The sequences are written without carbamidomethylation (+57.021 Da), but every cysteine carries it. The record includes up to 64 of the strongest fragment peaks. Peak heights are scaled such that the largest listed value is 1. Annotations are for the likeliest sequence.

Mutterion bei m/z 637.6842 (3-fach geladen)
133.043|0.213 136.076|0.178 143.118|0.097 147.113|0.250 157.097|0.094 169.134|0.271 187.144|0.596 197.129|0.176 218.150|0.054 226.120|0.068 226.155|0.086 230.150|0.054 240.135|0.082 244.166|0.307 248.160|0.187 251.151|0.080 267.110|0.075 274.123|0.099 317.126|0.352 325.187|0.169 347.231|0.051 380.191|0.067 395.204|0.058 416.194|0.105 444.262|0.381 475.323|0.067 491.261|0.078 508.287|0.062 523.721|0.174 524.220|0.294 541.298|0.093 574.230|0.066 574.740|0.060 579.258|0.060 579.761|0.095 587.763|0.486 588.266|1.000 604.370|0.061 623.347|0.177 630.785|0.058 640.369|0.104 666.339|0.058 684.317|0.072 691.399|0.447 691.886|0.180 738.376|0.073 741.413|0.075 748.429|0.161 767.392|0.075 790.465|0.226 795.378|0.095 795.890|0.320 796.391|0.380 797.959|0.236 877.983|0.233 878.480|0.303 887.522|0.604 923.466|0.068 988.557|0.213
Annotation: 147.11 -> y1 +K, 248.16 -> y2 +T, 347.23 -> y3 +V, 475.32 -> y4 +K, 604.37 -> y5 +E, 691.40 -> y6 +S, 790.47 -> y7 +V, 887.52 -> y8 +P, 444.26 -> y8(2+), 988.56 -> y9 +T, 623.35 -> y11(2+) +EK, 691.89 -> y12(2+) +H, 748.43 -> y13(2+) +L, 797.96 -> y14(2+) +V, 877.98 -> y15(2+) +C, 157.10 -> b1 +(carb)-L, 317.13 -> b2 +C, 416.19 -> b3 +V, 666.34 -> b5 +LH, 795.38 -> b6 +E, 923.47 -> b7 +K, 230.15 -> y2-18, 380.19 -> internal LHE, 395.20 -> internal HEK, 508.29 -> internal LHEK, 541.30 -> internal PVSEK, 640.37 -> internal PVSEKV, 133.04 -> Imm-C(cam), 878.48 -> y15(2+) iso1
Candidate peptides:
* (carb)-LCVLHEKTPVSEKVTK (prob. 90%)
Formula: C83H143N23O26S
Error: +0.6 ppm
Backbone bonds with an ion: 15 of 15
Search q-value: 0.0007
Observed mass: 1910.031 Da

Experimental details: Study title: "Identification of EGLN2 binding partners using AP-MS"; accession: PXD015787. Species: Homo sapiens. Sample details: material: cell lysate GST pull-down; extract: GST affinity purification, tryptic peptides. The digestion used trypsin. Measured on Q Exactive (HCD).